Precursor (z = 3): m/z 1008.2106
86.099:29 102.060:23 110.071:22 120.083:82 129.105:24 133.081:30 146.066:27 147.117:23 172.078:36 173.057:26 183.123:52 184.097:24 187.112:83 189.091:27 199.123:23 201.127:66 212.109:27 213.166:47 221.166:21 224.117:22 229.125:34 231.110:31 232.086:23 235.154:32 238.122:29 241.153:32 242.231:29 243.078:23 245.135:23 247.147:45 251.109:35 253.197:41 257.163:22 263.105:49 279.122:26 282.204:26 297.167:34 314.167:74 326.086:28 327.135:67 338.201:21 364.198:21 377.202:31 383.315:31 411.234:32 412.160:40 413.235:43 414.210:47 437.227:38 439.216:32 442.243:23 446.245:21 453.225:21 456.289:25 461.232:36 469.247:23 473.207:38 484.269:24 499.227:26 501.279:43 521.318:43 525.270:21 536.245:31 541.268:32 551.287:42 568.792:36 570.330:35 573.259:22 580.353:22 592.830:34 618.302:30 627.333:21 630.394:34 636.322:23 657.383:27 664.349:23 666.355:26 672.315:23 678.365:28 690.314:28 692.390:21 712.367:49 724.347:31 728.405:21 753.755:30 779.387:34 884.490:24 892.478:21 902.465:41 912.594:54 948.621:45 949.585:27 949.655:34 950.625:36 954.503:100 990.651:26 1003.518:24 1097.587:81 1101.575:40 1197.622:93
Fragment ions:
147.117	y1 +K
570.330	y4 +YLF
657.383	y5 +S
884.490	y7 +NL
1197.622	y10 +TPD
501.279	b5
712.367	b7 +PN
413.235	b8^2+ +L
954.503	b9 +E
1101.575	b10 +F
551.287	b10^2+
636.322	b12^2+ +VA
129.105	y1-18
377.202	y6-17^2+
469.247	b9-17^2+
627.333	b12-18^2+
1003.518	b19-18^2+
327.135	DPN internal
690.314	PDNLSY internal
86.099	imm L/I
120.083	imm F
Candidate: SGIKDPNLEFVAINDLVTPDNLSYLFK
P(correct): 0.90
Precursor error: +13.2 ppm
Matched intensity: 25%
Cleavages seen: 11 of 26
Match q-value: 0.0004
Stretches of unproven order: S1-D5, P6-N7, V11-A12, I13-V17, T18-D20, N21-L22, Y24-F26

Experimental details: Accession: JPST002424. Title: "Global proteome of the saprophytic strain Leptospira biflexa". Enzymatic digestion was performed using trypsin. The peptides were measured on Q Exactive.